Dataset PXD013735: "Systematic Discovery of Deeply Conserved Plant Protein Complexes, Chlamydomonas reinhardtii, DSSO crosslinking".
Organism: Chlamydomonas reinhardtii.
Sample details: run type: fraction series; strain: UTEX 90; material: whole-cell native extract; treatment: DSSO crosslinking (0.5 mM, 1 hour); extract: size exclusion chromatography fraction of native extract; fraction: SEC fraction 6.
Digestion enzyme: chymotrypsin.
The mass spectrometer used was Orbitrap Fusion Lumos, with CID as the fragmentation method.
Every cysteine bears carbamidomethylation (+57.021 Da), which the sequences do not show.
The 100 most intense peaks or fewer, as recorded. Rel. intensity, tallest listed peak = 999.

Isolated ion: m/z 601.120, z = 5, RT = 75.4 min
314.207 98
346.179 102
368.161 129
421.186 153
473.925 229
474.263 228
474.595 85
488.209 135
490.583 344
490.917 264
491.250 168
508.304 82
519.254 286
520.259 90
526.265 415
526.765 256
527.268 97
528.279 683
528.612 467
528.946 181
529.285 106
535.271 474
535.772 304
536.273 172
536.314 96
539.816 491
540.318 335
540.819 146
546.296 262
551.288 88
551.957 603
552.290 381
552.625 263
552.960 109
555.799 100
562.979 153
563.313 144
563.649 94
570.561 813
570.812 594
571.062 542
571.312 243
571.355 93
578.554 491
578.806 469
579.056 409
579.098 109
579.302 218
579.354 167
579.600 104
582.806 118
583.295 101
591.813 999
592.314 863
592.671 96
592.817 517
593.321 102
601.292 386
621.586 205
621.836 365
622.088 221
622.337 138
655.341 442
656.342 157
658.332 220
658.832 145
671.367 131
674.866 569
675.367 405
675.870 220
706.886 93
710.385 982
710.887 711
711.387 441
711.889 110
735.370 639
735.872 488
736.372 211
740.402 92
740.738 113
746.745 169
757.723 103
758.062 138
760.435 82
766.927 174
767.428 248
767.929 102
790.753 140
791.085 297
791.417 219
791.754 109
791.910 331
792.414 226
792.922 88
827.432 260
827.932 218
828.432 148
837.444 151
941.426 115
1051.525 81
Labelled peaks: 519.254 y4; 508.304 y9 2+; 674.866 y12 2+; 710.385 y13 2+; 473.925 y13 3+; 766.927 y14 2+; 562.979 y16 3+; 658.332 b12 2+; 735.370 b14 2+; 490.583 b14 3+; 791.910 b15 2+; 528.279 b15 3+; 827.432 b16 2+; 551.957 b16 3+; 757.723 b22 3+; 790.753 b23 3+; 474.263 y13 3+ 13C; 474.595 y13 3+ 13C2; 490.917 b14 3+ 13C; 491.250 b14 3+ 13C2; 520.259 y4 13C; 528.612 b15 3+ 13C; 528.946 b15 3+ 13C2; 529.285 b15 3+ 13C3; 552.290 b16 3+ 13C; 552.625 b16 3+ 13C2; 552.960 b16 3+ 13C3; 563.313 y16 3+ 13C; 563.649 y16 3+ 13C2; 658.832 b12 2+ 13C; 675.367 y12 2+ 13C; 675.870 y12 2+ 13C2; 710.887 y13 2+ 13C; 711.387 y13 2+ 13C2; 711.889 y13 2+ 13C3; 735.872 b14 2+ 13C; 736.372 b14 2+ 13C2; 758.062 b22 3+ 13C; 767.428 y14 2+ 13C; 767.929 y14 2+ 13C2; 791.085 b23 3+ 13C; 791.417 b23 3+ 13C2; 791.754 b23 3+ 13C3; 792.414 b15 2+ 13C; 792.922 b15 2+ 13C2; 827.932 b16 2+ 13C; 828.432 b16 2+ 13C2
First choice: SNAIRESVKSENPGIAFGEVGKVIGEKW
How sure: 0.90
Close rivals: none
Bond coverage: 8 of 27; From protein: Uncharacterized protein (CHLRE_06g261450v5, A8HXE1); Location: 72-99